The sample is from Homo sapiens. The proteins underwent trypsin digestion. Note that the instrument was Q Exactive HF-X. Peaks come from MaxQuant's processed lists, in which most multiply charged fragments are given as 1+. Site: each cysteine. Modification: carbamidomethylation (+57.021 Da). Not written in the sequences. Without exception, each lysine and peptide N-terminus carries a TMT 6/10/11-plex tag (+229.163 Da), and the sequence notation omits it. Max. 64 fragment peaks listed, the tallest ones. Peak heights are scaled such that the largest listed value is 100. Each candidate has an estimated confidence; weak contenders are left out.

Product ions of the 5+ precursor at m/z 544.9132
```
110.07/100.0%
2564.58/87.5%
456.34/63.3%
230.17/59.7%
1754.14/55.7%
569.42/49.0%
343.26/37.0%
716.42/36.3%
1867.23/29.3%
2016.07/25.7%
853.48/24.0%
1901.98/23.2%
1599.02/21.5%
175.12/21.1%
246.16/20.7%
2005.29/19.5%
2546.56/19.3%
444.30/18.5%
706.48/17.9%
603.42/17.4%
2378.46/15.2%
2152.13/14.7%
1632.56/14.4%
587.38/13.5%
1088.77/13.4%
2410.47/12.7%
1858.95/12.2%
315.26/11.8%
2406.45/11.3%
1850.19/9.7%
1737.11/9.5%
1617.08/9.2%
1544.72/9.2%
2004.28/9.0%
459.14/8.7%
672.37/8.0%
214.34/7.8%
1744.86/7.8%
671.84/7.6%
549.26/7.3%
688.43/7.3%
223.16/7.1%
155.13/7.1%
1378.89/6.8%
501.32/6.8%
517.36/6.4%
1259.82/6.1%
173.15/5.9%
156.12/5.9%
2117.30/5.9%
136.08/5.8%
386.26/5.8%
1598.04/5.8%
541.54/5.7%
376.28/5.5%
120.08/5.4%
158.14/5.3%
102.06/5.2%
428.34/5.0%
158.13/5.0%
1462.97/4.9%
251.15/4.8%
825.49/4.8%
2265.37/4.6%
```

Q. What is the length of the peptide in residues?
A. The peptide is 17 residues long.

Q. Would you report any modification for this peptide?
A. No, none to report.

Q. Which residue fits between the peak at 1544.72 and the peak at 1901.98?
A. A gap of 357.26 fits lysine (K) with a TMT 6/10/11-plex tag, residue mass 357.26.

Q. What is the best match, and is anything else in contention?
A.
1) IIIHLKSDCKEFSSEAR (99%)

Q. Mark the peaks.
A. 102.06 [E immonium], 110.07 [H immonium], 120.08 [F immonium], 175.12 [y1], 230.17 [whole tag], 246.16 [y2], 315.26 [a1], 343.26 [b1], 428.34 [a2], 456.34 [b2], 549.26 [y5], 569.42 [b3], 671.84 [y9(2+)], 672.37 [y13(3+)], 706.48 [b4], 1378.89 [b8], 1544.72 [y11], 1901.98 [y12], 2152.13 [y14]